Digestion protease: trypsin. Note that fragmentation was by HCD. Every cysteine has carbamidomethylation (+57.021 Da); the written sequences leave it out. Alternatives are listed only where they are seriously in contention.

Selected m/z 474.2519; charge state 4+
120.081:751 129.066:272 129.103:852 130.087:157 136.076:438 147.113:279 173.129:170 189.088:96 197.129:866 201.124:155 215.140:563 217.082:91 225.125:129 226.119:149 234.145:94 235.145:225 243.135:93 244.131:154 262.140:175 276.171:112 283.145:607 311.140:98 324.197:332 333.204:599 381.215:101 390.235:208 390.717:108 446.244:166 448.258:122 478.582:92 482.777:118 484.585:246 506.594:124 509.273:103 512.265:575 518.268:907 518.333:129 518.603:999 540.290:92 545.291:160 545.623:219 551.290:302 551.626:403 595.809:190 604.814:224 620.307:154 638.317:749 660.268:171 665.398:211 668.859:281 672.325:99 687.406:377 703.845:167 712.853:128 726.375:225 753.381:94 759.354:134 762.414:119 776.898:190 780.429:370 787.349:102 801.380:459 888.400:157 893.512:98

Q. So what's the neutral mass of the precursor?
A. The value is 1892.978 Da, the product of (m/z − 1.00728) and 4.

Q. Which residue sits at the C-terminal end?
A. Lysine, i.e. K.

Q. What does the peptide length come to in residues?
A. 16 residues.

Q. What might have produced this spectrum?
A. EIVTDKQ[Deamidated]DALDFKKDK
Posterior probability: 99%
Next best: none close

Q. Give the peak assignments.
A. 120.081 is Imm-F; 129.103 is y1-H2O; 130.087 is y1-NH3; 147.113 is y1; 173.129 is int(VT-CO); 189.088 is int(TD-CO); 201.124 is int(VT); 215.140 is a2; 217.082 is int(TD); 225.125 is b2-H2O; 243.135 is b2; 244.131 is y2-H2O; 262.140 is y2; 276.171 is int(FK); 324.197 is b3-H2O; 333.204 is y5 2+; 390.235 is y3; 390.717 is y6 2+; 446.244 is y11 3+; 482.777 is y8 2+; 484.585 is y12 3+; 518.268 is y13 3+; 518.333 is y4; 518.603 is y13 3+ isotope; 540.290 is y9 2+; 551.290 is y14 3+; 551.626 is y14 3+ isotope; 595.809 is y10-H2O 2+; 604.814 is y10 2+; 665.398 is y5; 668.859 is y11 2+; 726.375 is y12 2+; 762.414 is y6-H2O; 776.898 is y13 2+; 780.429 is y6; 893.512 is y7

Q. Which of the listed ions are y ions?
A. y1, y2, y3, y4, y5, y6, y7, y8, y9, y10, y11, y12, y13 and y14.

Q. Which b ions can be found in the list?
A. b2.

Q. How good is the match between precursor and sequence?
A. The calculated value is m/z 474.2506, and the resulting error is +2.8 ppm.